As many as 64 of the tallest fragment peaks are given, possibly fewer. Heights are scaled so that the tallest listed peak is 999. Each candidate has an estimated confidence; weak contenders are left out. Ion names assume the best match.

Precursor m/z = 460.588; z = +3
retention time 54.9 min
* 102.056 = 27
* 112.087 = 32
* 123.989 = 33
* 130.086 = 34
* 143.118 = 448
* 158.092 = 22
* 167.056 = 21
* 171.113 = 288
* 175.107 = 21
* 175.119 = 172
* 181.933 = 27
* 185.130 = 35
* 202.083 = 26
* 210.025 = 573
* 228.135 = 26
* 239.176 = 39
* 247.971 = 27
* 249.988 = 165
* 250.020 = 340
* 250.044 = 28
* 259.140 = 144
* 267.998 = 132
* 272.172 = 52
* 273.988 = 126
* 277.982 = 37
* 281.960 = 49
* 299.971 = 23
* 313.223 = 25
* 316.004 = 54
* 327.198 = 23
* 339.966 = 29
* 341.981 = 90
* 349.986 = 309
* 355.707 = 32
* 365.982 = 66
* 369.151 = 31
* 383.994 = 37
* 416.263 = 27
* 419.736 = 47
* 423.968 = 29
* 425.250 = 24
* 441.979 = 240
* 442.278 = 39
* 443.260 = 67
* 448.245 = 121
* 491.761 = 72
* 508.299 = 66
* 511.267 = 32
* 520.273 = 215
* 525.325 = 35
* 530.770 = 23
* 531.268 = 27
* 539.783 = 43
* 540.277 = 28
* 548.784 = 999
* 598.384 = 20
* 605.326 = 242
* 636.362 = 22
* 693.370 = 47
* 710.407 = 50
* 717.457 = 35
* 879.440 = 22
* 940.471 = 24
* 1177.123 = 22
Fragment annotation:
- 175.119: y1 +R
- 272.172: y2 +P
- 525.325: y4 +PR
- 327.198: y6²⁺ +GA
- 710.407: y7 +G
- 355.707: y7²⁺
- 419.736: y9²⁺ +GA
- 448.245: y10²⁺ +G
- 491.761: y11²⁺ +S
- 520.273: y12²⁺ +G
- 548.784: y13²⁺ +G
- 605.326: y14²⁺ +L
- 171.113: b2 +GL
- 158.092: y1-NH3
- 508.299: y4-NH3
- 636.362: y6-NH3
- 511.267: y12-H2O²⁺
- 539.783: y13-H2O²⁺
- 143.118: a2
- 202.083: internal GGS
- 228.135: internal LGG
- 112.087: immonium R-NH3
Top candidate: GLLGGSGGAGGAPRPR, near certain, 99%
Modified residues: none | Monoisotopic mass: 1378.7429 Da | Bond coverage: 11 of 15 | Protein's organism: Chlamydomonas reinhardtii | Measured neutral mass: 1378.742 Da | Order not shown by the fragments: G1-L2, G8-A9, G11-A12, P13-R14

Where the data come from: Taxon: Chlamydomonas reinhardtii. The proteins had been digested by trypsin. For these measurements the instrument was Q Exactive.